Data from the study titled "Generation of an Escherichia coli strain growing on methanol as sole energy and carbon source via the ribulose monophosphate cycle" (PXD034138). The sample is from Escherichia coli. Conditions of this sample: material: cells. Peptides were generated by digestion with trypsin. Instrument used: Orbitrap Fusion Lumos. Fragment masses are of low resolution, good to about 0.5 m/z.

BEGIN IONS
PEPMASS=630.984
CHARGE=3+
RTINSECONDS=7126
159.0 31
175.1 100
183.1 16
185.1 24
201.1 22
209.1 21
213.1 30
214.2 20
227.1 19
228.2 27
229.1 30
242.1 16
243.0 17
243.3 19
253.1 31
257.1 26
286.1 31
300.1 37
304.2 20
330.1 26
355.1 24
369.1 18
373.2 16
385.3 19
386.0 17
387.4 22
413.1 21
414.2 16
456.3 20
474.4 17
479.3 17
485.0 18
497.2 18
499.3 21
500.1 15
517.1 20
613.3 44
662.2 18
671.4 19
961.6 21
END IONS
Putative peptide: (+43.01)-EKVEAAMAELNYIPNR
Probability: 0.30
Other candidates: -
Measured neutral mass: 1889.930 Da
Labelled peaks: 175.1 y1, 369.1 y3-NH3, 386.0 y3, 499.3 y4, 662.2 y5, 671.4 b6